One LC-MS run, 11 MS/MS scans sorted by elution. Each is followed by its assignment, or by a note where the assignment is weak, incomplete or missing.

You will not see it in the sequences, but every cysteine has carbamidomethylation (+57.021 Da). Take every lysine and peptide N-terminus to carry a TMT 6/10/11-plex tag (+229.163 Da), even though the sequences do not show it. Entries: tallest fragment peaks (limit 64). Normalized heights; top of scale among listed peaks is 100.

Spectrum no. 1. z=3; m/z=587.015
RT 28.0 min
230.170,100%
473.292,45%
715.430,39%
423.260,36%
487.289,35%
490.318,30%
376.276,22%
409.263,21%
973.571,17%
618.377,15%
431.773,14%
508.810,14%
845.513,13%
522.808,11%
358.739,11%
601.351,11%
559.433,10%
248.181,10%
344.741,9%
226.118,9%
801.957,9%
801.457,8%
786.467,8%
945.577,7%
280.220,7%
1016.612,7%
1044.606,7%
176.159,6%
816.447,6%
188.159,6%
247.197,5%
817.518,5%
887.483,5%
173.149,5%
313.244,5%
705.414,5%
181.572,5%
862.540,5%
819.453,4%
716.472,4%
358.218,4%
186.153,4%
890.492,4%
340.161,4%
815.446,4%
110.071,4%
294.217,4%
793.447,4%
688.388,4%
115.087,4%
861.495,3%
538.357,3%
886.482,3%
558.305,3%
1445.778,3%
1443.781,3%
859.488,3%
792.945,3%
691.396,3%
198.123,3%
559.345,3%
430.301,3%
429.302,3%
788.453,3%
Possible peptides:
#1 KEEQAPQNK (near certain, 99%)
Ion assignments: 230.170 = tag ion, 473.292 = y2-NH3, 715.430 = y4, 423.260 = b3++, 487.289 = b4++, 490.318 = y2, 376.276 = y1, 973.571 = b4, 618.377 = y3, 845.513 = b3, 522.808 = b5++, 358.739 = b2++, 601.351 = y3-NH3, 559.433 = a1, 226.118 = int PQ, 786.467 = y5, 945.577 = a4, 1016.612 = a5, 1044.606 = b5, 817.518 = a3, 716.472 = b2, 358.218 = y4++, 340.161 = int PQN, 294.217 = b1++, 198.123 = int PQ-CO

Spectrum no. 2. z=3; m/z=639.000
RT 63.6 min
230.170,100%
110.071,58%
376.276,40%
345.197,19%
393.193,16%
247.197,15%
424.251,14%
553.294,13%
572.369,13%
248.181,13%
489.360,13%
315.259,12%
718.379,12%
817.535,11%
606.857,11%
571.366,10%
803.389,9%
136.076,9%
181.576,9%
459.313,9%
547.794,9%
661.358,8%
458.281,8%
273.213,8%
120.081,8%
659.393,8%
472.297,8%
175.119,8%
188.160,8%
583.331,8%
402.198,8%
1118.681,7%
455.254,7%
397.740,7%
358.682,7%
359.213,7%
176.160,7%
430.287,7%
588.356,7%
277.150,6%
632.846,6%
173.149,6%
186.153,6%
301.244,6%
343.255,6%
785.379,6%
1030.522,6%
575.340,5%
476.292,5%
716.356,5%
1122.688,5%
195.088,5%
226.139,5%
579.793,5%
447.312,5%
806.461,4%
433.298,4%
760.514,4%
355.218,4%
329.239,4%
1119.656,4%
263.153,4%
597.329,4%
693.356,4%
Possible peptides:
#1 GHEYSIQFAEM[+15.9949]K at M+1 (toss-up, 40%)
#2 another sequence or form (toss-up, 60%)
Ion assignments: 230.170 = tag ion, 110.071 = imm(H), 376.276 = y1, 393.193 = b5-H2O++, 424.251 = b2, 553.294 = b3, 803.389 = b5, 136.076 = imm(Y), 459.313 = y2-CH4SO, 547.794 = y7-NH3++, 120.081 = imm(F), 659.393 = y4-CH4SO, 402.198 = b5++, 358.682 = b4++, 588.356 = y3-CH4SO, 277.150 = b3++, 785.379 = b5-H2O, 716.356 = b4, 806.461 = y5-CH4SO

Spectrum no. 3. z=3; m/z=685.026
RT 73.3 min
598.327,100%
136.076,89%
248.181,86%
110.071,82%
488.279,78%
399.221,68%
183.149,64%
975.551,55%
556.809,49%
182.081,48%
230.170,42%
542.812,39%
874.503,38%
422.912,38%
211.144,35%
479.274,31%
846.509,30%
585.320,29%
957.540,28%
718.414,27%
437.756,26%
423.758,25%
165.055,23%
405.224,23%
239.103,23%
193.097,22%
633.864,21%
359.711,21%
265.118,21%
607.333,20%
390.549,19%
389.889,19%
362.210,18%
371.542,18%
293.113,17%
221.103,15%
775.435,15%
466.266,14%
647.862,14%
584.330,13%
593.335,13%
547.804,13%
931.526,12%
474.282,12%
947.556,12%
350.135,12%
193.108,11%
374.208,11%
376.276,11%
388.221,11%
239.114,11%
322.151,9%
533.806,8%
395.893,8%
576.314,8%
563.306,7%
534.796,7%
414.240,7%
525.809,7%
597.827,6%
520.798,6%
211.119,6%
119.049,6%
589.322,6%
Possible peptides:
#1 PSTIATSM[+15.9949]RDSLIDSLT (long shot, 35%)
#2 another sequence or form (likely, 65%)
Ion assignments: 230.170 = tag ion

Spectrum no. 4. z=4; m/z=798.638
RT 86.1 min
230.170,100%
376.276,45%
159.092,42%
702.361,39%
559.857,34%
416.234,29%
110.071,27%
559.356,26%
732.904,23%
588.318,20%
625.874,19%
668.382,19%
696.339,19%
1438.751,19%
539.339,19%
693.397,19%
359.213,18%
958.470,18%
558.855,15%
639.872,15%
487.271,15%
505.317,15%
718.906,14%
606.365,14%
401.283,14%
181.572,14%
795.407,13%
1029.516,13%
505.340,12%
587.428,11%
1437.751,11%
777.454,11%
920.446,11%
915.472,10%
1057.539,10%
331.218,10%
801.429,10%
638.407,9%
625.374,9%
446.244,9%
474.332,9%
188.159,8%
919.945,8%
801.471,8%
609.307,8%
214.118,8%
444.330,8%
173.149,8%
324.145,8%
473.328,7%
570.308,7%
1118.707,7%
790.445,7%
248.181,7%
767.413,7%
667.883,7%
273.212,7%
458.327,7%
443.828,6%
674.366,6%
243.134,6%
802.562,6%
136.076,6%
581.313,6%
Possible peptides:
#1 ADATNVNNWHWTERDASNWSTEK at M+1 (near certain, 99%)
Ion assignments: 230.170 = tag ion, 376.276 = y1, 159.092 = imm(W), 702.361 = b5, 416.234 = b2, 110.071 = imm(H), 588.318 = b4, 693.397 = y4, 487.271 = b3, 505.317 = y2, 606.365 = y3, 1029.516 = b8, 920.446 = y13++ iso1, 915.472 = b7, 801.429 = b6, 919.945 = y13++, 570.308 = b4-H2O, 273.212 = a1, 674.366 = a5

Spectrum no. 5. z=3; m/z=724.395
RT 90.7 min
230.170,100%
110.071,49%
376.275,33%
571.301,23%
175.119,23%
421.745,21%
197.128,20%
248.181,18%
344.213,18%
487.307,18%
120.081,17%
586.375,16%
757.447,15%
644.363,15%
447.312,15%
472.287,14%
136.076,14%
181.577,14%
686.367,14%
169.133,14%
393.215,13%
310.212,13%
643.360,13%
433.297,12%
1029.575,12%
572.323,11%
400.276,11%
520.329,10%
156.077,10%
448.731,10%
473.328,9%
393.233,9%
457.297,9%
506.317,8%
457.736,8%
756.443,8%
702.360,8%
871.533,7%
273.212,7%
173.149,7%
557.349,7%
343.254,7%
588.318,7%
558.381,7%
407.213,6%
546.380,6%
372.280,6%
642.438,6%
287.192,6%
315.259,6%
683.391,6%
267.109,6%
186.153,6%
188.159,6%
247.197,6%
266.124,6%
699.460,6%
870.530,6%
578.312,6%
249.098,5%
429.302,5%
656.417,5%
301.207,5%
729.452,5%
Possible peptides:
#1 GLSVLGASDPSDVRDSPLR at M+1 (near certain, 99%)
Ion assignments: 230.170 = tag ion, 571.301 = y10++, 175.119 = y1, 421.745 = y7++, 487.307 = b3, 586.375 = b4, 472.287 = y4, 1029.575 = b9, 400.276 = b2, 558.381 = a4, 372.280 = a2, 287.192 = b1, 699.460 = b5

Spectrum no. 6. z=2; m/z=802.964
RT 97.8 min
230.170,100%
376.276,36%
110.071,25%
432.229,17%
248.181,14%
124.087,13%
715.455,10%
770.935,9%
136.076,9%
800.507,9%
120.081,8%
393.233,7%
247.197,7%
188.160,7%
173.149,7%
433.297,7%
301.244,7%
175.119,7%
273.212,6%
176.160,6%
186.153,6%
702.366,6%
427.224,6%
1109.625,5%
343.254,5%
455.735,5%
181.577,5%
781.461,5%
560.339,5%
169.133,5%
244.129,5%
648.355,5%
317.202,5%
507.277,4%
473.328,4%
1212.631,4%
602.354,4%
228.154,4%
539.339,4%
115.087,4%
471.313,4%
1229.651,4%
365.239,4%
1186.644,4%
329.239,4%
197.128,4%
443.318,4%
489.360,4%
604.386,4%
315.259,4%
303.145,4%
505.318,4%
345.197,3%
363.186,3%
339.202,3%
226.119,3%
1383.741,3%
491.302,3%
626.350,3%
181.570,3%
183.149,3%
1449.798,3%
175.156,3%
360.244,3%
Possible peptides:
#1 LGAMVLDQNGK at M+1 (long shot, 30%)
#2 another sequence or form (likely, 70%)
Ion assignments: 230.170 = tag ion, 376.276 = y1, 433.297 = y2, 343.254 = b1, 602.354 = b4, 471.313 = b3, 1186.644 = y9-H2O, 443.318 = a3, 315.259 = a1

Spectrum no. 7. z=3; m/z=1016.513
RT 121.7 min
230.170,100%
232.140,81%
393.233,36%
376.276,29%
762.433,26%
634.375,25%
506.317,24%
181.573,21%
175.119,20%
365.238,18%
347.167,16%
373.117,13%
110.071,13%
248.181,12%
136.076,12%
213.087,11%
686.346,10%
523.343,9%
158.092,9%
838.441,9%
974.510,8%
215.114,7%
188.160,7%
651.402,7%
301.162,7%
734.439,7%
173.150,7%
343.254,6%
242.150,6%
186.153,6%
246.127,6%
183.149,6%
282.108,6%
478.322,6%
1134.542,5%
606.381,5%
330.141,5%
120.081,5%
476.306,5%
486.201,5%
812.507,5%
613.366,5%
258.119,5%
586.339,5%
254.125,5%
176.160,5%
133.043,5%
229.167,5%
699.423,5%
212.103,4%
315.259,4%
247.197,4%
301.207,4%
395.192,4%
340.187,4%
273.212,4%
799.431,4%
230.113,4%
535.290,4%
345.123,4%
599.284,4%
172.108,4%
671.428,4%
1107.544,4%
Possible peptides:
#1 YLQQPDCLLVGTNMDNRLPLEN[+0.9840]GR at M+1 (likely, 75%)
#2 another sequence or form (long shot, 25%)
Ion assignments: 230.170 = tag ion, 232.140 = y2, 393.233 = b1, 762.433 = b4, 634.375 = b3, 506.317 = b2, 175.119 = y1, 365.238 = a1, 347.167 = y3, 373.117 = int PDC, 136.076 = imm(Y), 213.087 = int PD, 686.346 = y6, 158.092 = y1-NH3, 974.510 = b6, 215.114 = y2-NH3, 734.439 = a4, 242.150 = int LQ, 478.322 = a2, 1134.542 = b7, 606.381 = a3, 330.141 = y3-NH3, 486.201 = int PDCL, 133.043 = imm(C(cam)), 340.187 = int PLE, 799.431 = y7, 535.290 = y9++, 599.284 = int PDCLL

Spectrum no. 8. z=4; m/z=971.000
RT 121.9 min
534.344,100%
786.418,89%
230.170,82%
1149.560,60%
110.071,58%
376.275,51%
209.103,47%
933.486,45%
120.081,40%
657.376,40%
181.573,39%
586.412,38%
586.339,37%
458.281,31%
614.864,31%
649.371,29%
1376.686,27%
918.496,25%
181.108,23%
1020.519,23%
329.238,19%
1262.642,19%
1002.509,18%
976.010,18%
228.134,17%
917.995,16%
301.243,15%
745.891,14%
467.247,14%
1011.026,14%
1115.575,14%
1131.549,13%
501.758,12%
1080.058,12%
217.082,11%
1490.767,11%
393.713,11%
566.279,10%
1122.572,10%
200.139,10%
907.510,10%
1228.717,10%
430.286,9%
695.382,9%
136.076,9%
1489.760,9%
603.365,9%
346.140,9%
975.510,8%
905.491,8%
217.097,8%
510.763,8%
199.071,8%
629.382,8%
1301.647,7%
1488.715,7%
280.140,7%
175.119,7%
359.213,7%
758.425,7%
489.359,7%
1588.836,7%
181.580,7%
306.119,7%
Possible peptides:
#1 VEQAEFSELNLVAHADGTYAVDM[+15.9949]QVLRN[+0.9840]GTK (very likely, 90%)
Ion assignments: 534.344 = y3, 786.418 = b5, 230.170 = tag ion, 1149.560 = b8, 110.071 = imm(H), 376.275 = y1, 209.103 = int AH, 933.486 = b6, 120.081 = imm(F), 657.376 = b4, 586.339 = b3, 458.281 = b2, 649.371 = y4, 1376.686 = b10, 181.108 = int AH-CO, 1020.519 = b7, 329.238 = b1, 1262.642 = b9, 1002.509 = b7-H2O, 228.134 = int LN, 301.243 = a1, 1131.549 = b8-H2O, 217.082 = int SE, 1490.767 = b11 iso1, 200.139 = int LN-CO, 1228.717 = y9-CH4SO, 430.286 = a2, 136.076 = imm(Y), 1489.760 = b11, 905.491 = a6, 199.071 = int SE-H2O, 629.382 = a4, 280.140 = int AHA, 758.425 = a5, 1588.836 = b12

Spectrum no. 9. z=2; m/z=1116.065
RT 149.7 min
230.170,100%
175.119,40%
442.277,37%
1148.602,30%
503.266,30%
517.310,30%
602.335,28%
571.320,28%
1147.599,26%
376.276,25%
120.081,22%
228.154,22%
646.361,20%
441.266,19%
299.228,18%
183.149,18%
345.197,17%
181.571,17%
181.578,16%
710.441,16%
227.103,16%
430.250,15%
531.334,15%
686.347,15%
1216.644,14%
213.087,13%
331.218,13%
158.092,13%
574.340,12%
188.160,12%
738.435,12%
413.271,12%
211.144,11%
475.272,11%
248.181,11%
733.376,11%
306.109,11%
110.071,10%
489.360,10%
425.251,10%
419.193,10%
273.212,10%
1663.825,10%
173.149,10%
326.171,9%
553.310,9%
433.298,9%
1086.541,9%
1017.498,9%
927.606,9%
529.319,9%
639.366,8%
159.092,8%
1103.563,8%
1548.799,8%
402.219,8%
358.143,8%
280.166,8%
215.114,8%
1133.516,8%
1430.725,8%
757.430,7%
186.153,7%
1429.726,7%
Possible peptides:
#1 N[+0.9840]GTVMAPDLPEMLDLAGTR (likely, 80%)
#2 another sequence or form (long shot, 20%)
Ion assignments: 230.170 = tag ion, 175.119 = y1, 503.266 = b3, 517.310 = y5, 602.335 = b4, 345.197 = b1, 158.092 = y1-NH3, 574.340 = a4, 475.272 = a3, 733.376 = b5, 402.219 = b2

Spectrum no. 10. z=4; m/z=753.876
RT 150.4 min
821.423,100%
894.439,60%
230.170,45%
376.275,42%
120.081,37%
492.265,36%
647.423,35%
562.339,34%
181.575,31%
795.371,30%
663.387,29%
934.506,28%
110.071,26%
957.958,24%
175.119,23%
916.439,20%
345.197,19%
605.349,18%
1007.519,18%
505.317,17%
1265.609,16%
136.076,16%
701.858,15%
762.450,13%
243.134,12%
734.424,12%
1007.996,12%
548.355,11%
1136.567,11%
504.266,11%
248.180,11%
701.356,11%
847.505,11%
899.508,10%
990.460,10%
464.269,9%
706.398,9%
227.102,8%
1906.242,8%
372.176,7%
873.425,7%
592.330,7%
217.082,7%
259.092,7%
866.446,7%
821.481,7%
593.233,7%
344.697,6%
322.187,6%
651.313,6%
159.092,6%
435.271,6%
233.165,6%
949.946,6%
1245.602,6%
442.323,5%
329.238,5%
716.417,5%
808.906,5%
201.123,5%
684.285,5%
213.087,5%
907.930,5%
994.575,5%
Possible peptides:
#1 DFLTDLVM[+15.9949]SEVDRCGEHDVLIFR at M+1 (near certain, 99%)
Ion assignments: 821.423 = b5, 230.170 = tag ion, 120.081 = imm(F), 492.265 = b2, 647.423 = y5, 934.506 = b6, 110.071 = imm(H), 175.119 = y1, 916.439 = y15++, 345.197 = b1, 605.349 = b3, 701.858 = y11++ iso1, 762.450 = y6, 548.355 = y4, 701.356 = y11++, 899.508 = y7, 464.269 = a2, 706.398 = b4, 217.082 = int TD, 322.187 = y2, 435.271 = y3, 1245.602 = y10, 907.930 = y15-NH3++

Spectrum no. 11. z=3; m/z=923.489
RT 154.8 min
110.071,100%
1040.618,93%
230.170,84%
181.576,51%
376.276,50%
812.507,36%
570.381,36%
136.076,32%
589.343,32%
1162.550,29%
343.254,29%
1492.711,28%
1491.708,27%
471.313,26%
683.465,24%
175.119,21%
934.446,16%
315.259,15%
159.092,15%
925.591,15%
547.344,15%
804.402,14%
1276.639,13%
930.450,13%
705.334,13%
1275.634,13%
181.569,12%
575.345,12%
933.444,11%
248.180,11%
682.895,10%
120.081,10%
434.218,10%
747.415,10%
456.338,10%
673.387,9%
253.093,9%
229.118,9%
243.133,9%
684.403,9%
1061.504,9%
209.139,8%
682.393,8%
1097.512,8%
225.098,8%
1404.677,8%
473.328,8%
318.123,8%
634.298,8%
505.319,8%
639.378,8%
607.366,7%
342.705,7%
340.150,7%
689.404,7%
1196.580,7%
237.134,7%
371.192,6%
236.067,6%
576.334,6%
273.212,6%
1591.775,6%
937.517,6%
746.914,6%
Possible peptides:
#1 LQVLELDHVSEITQEVAAEVCR at M+1 (near certain, 99%)
Ion assignments: 110.071 = imm(H), 1040.618 = b7, 230.170 = tag ion, 812.507 = b5, 570.381 = b3, 589.343 = b8++, 1162.550 = y10, 343.254 = b1, 1492.711 = y13 iso1, 1491.708 = y13, 471.313 = b2, 683.465 = b4, 175.119 = y1, 934.446 = y8 iso1, 315.259 = a1, 925.591 = b6, 804.402 = y7, 1276.639 = y11 iso1, 705.334 = y6, 1275.634 = y11, 933.444 = y8, 682.895 = b10++ iso1, 434.218 = y3, 747.415 = b11++ iso1, 673.387 = b10-H2O++, 253.093 = int DH, 229.118 = int LD, 243.133 = int LE, 1061.504 = y9, 209.139 = int HV-CO, 682.393 = b10++, 225.098 = int DH-CO, 1404.677 = y12, 318.123 = y2-NH3, 634.298 = y5, 237.134 = int HV, 371.192 = int EVAA, 746.914 = b11++

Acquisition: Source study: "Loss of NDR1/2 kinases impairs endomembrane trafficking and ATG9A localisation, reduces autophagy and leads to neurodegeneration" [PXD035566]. The specimen is from Mus musculus. Sample details: strain: C57BL/6J background; material: hippocampus; time: postnatal day 20; extract: total proteome (phospho-enrichment flow-through), high-pH reversed-phase fraction; tmt mix: 5 control and 5 Ndr1/2 double knockout hippocampi; fraction: high-pH fraction 4. Digestion protease: trypsin. Tandem mass spectra were obtained on Orbitrap Eclipse by means of HCD fragmentation.